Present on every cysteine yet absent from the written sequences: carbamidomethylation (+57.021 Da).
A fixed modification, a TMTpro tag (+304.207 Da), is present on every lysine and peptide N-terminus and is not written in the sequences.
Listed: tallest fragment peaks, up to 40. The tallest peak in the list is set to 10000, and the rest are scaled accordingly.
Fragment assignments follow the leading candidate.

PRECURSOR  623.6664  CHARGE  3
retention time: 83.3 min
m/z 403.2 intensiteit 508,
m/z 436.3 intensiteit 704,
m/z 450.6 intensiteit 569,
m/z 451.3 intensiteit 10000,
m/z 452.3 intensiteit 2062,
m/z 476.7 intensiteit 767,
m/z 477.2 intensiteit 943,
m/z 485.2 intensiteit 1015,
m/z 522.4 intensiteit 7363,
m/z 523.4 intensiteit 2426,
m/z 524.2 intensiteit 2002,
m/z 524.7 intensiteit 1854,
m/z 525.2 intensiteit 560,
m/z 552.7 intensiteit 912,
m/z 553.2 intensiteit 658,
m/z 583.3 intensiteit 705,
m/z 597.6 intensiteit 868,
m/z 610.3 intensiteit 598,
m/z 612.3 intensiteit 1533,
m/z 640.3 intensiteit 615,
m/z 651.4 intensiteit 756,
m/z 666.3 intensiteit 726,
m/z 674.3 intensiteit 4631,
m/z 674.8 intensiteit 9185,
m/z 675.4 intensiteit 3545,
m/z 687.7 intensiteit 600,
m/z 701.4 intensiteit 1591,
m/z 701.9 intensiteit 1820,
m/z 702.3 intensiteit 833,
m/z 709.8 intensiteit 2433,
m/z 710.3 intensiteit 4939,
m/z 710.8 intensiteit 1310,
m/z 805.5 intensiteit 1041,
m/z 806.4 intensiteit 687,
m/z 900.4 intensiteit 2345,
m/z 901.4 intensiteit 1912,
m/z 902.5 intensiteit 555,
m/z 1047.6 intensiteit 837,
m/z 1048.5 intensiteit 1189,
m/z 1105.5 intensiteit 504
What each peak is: 436.3 (b1), 450.6 (b5++), 451.3 (y1), 452.3 (y1 13C), 485.2 (y6++), 522.4 (y2), 523.4 (y2 13C), 524.7 (b6++), 552.7 (b7++), 583.3 (b2), 612.3 (a3), 640.3 (b3), 651.4 (y3), 674.3 (b9++), 709.8 (b10++), 805.5 (y5-NH3), 806.4 (y5-NH3 13C), 900.4 (b5), 1047.6 (b6)
ID: MFGPYFGNEAK, very strong
Monoisotopic mass: 1867.9788 Da | Bond coverage: 9 of 10 | Measured neutral mass: 1867.977 Da

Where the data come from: Origin (species): Streptomyces formicae. Recorded for this sample: material: whole-cell biomass; medium: SFM agar; time: 5 days growth. Proteins were subjected to digestion with trypsin. Instrument: Orbitrap Eclipse; fragmentation: CID. The fragment scans are low resolution (about ±0.5 m/z).